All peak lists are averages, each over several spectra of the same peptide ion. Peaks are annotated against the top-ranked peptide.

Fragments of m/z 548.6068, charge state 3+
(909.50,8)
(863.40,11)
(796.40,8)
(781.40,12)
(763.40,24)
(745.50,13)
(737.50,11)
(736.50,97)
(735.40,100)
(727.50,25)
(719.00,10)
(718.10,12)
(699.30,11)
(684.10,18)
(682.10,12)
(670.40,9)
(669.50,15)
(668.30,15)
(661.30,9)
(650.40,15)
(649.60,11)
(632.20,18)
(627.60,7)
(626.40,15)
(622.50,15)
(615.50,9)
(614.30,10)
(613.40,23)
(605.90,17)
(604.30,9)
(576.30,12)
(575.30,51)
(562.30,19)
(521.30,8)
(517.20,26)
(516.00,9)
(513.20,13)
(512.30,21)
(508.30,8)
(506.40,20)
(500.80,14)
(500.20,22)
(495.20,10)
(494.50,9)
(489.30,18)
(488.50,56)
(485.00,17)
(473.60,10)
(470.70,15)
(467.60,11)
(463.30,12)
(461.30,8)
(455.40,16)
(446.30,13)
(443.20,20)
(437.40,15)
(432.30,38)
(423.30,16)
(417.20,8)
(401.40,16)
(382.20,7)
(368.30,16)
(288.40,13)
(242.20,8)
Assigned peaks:
- y3, 401.40
- y4, 488.50
- y5, 575.30
- y6, 735.40
- y7, 863.40
- y7^2, 432.30
- y9^2, 562.30
- y10^2, 605.90
- y11^2, 649.60
- b6, 521.30
- b7, 668.30
- b8, 781.40
- b9, 909.50
- b9^2, 455.40
- b12^2, 622.50
- b3-H2O, 242.20
- b5-NH3, 417.20
- b8-H2O^2, 382.20
- y2 or y5^2, 288.40
- y5 13C, 576.30
Hits: {"ATSSSSFLQC[Carbamidomethyl]SSIIR": 0.99}
Molecular formula: C68H114N20O25S
Monoisotopic mass: 1642.7985 Da
Organism: Escherichia coli

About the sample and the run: In terms of species, the sample is from Escherichia coli. Fragmentation by CID. Expect fragment mass errors of up to 0.5 m/z.